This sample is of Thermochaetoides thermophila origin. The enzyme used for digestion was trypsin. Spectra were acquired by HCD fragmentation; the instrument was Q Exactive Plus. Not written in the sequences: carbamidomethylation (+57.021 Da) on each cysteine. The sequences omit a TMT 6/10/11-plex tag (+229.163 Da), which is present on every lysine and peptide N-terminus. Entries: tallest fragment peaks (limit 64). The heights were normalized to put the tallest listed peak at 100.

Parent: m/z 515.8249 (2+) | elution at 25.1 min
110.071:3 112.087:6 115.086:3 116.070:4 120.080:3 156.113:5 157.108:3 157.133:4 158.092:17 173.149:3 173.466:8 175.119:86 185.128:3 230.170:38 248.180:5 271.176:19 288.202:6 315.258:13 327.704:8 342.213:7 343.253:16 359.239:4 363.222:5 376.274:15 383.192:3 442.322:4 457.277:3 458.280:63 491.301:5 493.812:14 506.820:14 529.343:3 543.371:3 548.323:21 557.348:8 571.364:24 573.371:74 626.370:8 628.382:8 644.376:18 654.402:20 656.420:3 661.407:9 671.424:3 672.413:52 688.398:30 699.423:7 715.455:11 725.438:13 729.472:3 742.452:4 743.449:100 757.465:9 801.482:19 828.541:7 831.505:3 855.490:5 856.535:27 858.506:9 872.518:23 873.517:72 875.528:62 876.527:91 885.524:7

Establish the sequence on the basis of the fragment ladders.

The precursor is at m/z 515.8249, its charge is 2+, and its neutral mass is 1029.635 Da.

The y ions, taken from the C-terminus, build up from water plus a proton (19.018):
y1 175.119: +156.101 = R
y2 288.202: +113.083 = L/I
y3 359.239: +71.037 = A
y5 573.371: +214.132 = a mass that would fit L/I + T
y6 688.398: +115.027 = D
What remains between the final y ion and the whole peptide (MH+)? 342.24 = L/I with the terminal +229.16

We read the b series from the N-terminus, starting from a proton (1.007):
b1 343.253: +342.246 = L/I with the terminal +229.16
b2 458.280: +115.027 = D
b3 571.364: +113.084 = L/I
b4 672.413: +101.049 = T
b5 743.449: +71.036 = A
b6 856.535: +113.086 = L/I
What remains between the final b ion and the whole peptide (MH+, less water)? 156.10 = R

The match is the peptide LDLTALR. Its calculated mass is 1029.639 Da. The ladders do not distinguish L from I.

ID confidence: confident, 99%
Labelled peaks: 112.087 [imm(R-NH3)]; 157.108 [y1-H2O]; 157.133 [int(AL-CO)]; 158.092 [y1-NH3]; 175.119 [y1]; 185.128 [int(AL)]; 230.170 [tag ion]; 271.176 [y2-NH3]; 288.202 [y2]; 315.258 [a1]; 342.213 [y3-NH3]; 343.253 [b1]; 359.239 [y3]; 458.280 [b2]; 506.820 [precursor-H2O²⁺]; 543.371 [a3]; 571.364 [b3]; 573.371 [y5]; 654.402 [b4-H2O]; 672.413 [b4]; 688.398 [y6]; 715.455 [a5]; 725.438 [b5-H2O]; 743.449 [b5]; 828.541 [a6]; 856.535 [b6]